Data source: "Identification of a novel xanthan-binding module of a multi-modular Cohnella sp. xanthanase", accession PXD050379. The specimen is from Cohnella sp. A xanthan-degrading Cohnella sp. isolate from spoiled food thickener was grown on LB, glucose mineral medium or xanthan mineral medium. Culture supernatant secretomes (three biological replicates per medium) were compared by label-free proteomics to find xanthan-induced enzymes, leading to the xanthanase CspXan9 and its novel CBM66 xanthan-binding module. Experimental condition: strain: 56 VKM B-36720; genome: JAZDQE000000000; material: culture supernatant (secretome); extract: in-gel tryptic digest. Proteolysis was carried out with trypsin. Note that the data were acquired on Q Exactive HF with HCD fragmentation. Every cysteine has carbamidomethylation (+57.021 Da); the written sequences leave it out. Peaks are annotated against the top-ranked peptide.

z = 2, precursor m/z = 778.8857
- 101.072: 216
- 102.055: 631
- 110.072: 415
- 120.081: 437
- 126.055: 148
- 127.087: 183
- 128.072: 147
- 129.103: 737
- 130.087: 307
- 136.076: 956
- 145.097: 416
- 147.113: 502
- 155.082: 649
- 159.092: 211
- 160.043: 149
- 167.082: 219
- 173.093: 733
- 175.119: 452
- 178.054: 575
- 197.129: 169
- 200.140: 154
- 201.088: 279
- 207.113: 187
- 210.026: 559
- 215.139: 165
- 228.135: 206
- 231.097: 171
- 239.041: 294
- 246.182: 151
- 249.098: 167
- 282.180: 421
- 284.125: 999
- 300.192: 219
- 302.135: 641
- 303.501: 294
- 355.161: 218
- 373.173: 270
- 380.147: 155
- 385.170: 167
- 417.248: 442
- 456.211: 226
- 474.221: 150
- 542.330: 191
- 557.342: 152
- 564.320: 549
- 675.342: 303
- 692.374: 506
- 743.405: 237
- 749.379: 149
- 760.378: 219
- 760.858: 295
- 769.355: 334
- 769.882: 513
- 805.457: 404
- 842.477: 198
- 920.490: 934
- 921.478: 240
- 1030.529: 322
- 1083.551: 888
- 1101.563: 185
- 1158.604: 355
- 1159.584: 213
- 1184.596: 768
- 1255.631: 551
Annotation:
m/z 147.113: y1 +K
m/z 246.182: y2 +V
m/z 417.248: y4 +GN
m/z 564.320: y5 +F
m/z 692.374: y6 +Q
m/z 805.457: y7 +I
m/z 920.490: y8 +D
m/z 1083.551: y9 +Y
m/z 1184.596: y10 +T
m/z 1255.631: y11 +A
m/z 173.093: b2 +AT
m/z 302.135: b3 +E
m/z 373.173: b4 +A
m/z 474.221: b5 +T
m/z 129.103: y1-H2O
m/z 130.087: y1-NH3
m/z 675.342: y6-NH3
m/z 155.082: b2-H2O
m/z 284.125: b3-H2O
m/z 355.161: b4-H2O
m/z 456.211: b5-H2O
m/z 145.097: a2
m/z 769.882: precursor-H2O²⁺
m/z 201.088: internal EA
m/z 231.097: internal TE
m/z 380.147: internal TYD
m/z 101.072: imm(Q)
m/z 102.055: imm(E)
m/z 120.081: imm(F)
m/z 136.076: imm(Y)
Best candidate: ATEATYDIQFGNVK
Confidence: 0.99
Modified residues: none
Chemical formula: C69H105N17O24
Precursor mass error: +3.2 ppm
Protein: Alpha-mannosidase (KB449_02775, A0ABT6TBB3)
Neutral mass: 1555.757 Da
Probably mixed in: VSIVGAGMVSNPGVAAK (2+), giving b3 300.192, y6 542.330, y8 743.405, y9 842.477, y13 1158.604